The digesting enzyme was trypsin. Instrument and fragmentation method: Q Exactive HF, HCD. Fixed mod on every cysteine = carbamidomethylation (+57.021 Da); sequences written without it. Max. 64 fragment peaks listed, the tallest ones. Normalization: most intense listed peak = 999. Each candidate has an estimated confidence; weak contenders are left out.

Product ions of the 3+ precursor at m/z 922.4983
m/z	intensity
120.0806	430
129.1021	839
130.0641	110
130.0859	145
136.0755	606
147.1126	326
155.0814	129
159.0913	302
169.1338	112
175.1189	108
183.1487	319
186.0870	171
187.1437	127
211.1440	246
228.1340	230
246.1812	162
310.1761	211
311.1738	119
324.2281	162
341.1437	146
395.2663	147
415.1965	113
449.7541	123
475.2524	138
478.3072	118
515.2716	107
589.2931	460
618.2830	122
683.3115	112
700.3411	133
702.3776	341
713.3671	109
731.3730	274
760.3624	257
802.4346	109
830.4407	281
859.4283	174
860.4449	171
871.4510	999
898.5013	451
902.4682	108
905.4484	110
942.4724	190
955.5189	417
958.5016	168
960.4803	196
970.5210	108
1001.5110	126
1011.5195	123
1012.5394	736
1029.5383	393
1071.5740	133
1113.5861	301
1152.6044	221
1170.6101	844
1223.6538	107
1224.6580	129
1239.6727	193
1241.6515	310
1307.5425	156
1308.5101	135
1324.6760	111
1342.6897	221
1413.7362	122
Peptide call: STKDWLVQAPILATAGTGGPVINGGDVK (confidence 0.99)
Monoisotopic mass: 2764.4759 Da
Matched intensity: 65%
Cleavages seen: 19 of 27
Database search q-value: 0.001
Explained peaks: y1-H2O (129.10); y1-NH3 (130.09); y1 (147.11); internal GP (155.08); immonium W (159.09); internal PI-CO (183.15); internal PI (211.14); internal VQ (228.13); y2 (246.18); internal GGPV (311.17); internal PIL (324.23); internal APIL (395.27); internal DWL (415.20); y9++ (449.75); y5 (475.25); b9++ (515.27); y6 (589.29); b5 (618.28); y7 (702.38); b6-H2O (713.37); b6 (731.37); b7 (830.44); y9 (898.50); y10 (955.52); b8 (958.50); b9-H2O (1011.52); y11 (1012.54); b9 (1029.54); y12 (1113.59); y13-H2O (1152.60); y13 (1170.61); y14-H2O (1223.65); y14-H2O M+1 (1224.66); b11 (1239.67); y14 (1241.65); y15-H2O (1324.68); y15 (1342.69); y16 (1413.74)